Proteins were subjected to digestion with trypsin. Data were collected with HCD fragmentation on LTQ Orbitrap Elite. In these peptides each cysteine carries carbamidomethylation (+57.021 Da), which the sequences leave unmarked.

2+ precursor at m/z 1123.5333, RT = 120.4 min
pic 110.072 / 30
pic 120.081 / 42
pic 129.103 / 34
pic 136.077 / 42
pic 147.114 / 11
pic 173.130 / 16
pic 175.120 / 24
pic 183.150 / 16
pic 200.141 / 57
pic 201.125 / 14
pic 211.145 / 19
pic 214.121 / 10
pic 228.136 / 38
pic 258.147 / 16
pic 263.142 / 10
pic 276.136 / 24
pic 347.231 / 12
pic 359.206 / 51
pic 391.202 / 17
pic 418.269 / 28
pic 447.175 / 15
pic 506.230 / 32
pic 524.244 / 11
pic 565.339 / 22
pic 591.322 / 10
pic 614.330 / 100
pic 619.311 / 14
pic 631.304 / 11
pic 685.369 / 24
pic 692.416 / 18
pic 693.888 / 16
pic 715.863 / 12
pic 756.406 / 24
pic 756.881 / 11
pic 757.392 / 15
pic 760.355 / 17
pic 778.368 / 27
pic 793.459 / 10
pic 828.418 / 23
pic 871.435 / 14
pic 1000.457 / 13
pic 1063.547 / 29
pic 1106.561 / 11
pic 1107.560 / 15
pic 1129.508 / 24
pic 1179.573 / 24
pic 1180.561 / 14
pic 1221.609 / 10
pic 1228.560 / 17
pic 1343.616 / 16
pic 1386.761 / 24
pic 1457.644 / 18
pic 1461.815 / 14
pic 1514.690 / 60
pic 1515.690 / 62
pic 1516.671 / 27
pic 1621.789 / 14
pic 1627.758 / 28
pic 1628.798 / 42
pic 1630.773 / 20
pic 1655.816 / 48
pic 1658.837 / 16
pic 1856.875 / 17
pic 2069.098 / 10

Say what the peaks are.
136.077 imm(Y), 175.120 y1, 200.141 a2, 228.136 b2, 359.206 y3, 391.202 b3, 506.230 b4, 591.322 a5, 614.330 y6, 619.311 b5, 685.369 y7, 756.406 y8, 871.435 y9, 1129.508 y11, 1343.616 y13, 1457.644 y14, 1514.690 y15, 1515.690 y15 M+1, 1627.758 y16

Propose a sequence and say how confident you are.
NLYDLLGNDVEEDAAPSAPSR (0.99)

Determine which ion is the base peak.
It is y6 at m/z 614.330: the last 6 residues (PSAPSR), charge 1+.

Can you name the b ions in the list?
b2, b3, b4 and b5.

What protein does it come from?
Ribosome-associated protein STM1 (STM1, A0A1D8PK71), residues 7 to 27.

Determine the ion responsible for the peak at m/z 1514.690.
You are looking at y15 at m/z 1514.690, which corresponds to the last 15 residues (GNDVEEDAAPSAPSR), charge 1+.